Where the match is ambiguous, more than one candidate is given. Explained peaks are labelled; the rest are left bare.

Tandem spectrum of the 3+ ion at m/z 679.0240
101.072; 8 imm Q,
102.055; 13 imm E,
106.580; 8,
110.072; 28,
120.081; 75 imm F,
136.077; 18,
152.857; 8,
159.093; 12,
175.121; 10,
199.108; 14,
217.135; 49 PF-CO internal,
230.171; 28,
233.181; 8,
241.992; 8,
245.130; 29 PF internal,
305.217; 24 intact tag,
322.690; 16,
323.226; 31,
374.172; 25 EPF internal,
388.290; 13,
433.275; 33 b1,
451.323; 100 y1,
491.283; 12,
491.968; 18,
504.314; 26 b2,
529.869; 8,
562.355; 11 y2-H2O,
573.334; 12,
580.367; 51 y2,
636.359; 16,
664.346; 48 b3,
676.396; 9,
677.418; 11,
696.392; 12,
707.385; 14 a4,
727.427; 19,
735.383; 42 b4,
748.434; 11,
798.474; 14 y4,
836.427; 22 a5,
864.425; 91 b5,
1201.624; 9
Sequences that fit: {"(+304.21)-QAC(+57.02)AEPFEAFEK(+304.21)": "very strong"}
Modifications: a TMTpro tag on the N-terminus, carbamidomethylation on C3 and a TMTpro tag on K12; Chemical formula: C79[13C]14H141N17[15N]4O27S; Error: +6.1 ppm; Explained intensity: 67%; Cleavages seen: 8 of 11; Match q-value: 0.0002; Source protein: Coiled-coil-helix-coiled-coil-helix domain-containing protein 5 (Chchd5, Q9CQP3); Organism: Mus musculus; Neutral mass: 2034.050 Da; Order not fixed by the main ion series: P6-E8, A9-F10

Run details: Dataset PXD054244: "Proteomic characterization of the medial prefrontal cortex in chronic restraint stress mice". Biological source: Mus musculus. Conditions of this sample: material: medial prefrontal cortex. Protease for the digest: trypsin. Data were collected on Orbitrap Fusion Lumos.